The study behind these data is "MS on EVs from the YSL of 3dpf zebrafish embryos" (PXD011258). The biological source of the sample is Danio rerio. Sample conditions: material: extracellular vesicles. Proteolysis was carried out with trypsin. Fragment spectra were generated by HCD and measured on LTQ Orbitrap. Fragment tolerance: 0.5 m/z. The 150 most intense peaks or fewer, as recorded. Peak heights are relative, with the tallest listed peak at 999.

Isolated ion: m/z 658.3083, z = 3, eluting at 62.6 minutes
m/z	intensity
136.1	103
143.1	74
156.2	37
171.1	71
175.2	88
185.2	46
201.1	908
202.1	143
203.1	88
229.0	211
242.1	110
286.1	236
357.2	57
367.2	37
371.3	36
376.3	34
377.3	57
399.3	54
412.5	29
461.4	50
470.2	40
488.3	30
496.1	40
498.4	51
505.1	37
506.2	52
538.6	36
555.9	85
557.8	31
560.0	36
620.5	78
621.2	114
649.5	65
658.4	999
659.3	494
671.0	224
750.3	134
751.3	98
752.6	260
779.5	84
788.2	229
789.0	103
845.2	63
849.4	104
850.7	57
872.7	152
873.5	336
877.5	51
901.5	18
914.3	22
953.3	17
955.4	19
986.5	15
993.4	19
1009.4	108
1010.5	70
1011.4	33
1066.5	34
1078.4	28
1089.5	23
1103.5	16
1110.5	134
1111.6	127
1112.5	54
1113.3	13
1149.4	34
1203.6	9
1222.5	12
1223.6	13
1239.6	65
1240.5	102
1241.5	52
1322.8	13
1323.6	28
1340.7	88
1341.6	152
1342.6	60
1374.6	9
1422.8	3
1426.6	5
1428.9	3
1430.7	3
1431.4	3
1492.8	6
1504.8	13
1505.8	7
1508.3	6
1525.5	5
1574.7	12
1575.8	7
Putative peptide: DIGLAYTETC(+57.02)VEC(+57.02)TK(+57.02)R
How sure: 0.75
Runners-up: another sequence or form - 0.25
Precursor neutral mass: 1971.903 Da
Ions assigned: 175.2 y1, 461.4 y3, 621.2 y4, 750.3 y5, 849.4 y6, 1009.4 y7, 1110.5 y8, 555.9 y8++, 1239.6 y9, 620.5 y9++, 1340.7 y10, 671.0 y10++, 752.6 y11++, 1574.7 y12, 788.2 y12++, 872.7 y14++, 229.0 b2, 286.1 b3, 399.3 b4, 470.2 b5, 1223.6 b11, 1323.6 y10-NH3, 201.1 a2, 136.1 Imm-Y, 1010.5 y7 isotope, 1575.8 y12 isotope